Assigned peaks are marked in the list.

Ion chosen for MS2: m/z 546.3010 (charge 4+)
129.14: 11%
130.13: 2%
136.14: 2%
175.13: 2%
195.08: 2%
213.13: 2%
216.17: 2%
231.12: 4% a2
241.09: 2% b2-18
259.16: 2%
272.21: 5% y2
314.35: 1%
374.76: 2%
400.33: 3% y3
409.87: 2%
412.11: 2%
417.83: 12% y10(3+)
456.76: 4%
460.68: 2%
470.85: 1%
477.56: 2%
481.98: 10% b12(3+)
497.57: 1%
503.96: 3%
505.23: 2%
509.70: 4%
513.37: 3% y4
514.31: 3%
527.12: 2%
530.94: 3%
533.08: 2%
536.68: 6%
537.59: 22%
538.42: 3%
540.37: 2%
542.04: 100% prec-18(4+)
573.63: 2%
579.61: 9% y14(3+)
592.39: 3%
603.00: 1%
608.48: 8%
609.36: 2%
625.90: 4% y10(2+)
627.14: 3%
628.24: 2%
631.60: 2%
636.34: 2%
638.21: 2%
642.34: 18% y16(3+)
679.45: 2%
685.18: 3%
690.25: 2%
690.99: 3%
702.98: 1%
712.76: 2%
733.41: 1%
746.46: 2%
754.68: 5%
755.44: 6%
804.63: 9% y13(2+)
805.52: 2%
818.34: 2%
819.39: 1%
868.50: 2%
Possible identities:
1) EETSKVEEERPKLNLKPR, 99%
Chemical formula: C93H160N28O32; Calculated mass: 2181.1753 Da; Matched intensity: 53%; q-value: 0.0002; Protein match: Eukaryotic initiation factor 4B (eIF4B, Q7PLL3); Position in protein: 264-281; Taxon: Drosophila melanogaster; Neutral mass: 2181.175 Da; Residues the ladder does not order: T3-S4, V6-E8, E9-K12, L13-N14, P17-R18

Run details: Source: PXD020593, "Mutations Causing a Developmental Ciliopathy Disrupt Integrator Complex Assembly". The study's record names Drosophila melanogaster and Homo sapiens. Experimental condition: strain: S2. The protein sample was treated with trypsin for digestion. For these measurements the instrument was Orbitrap Fusion. Fragment tolerance: 0.5 m/z.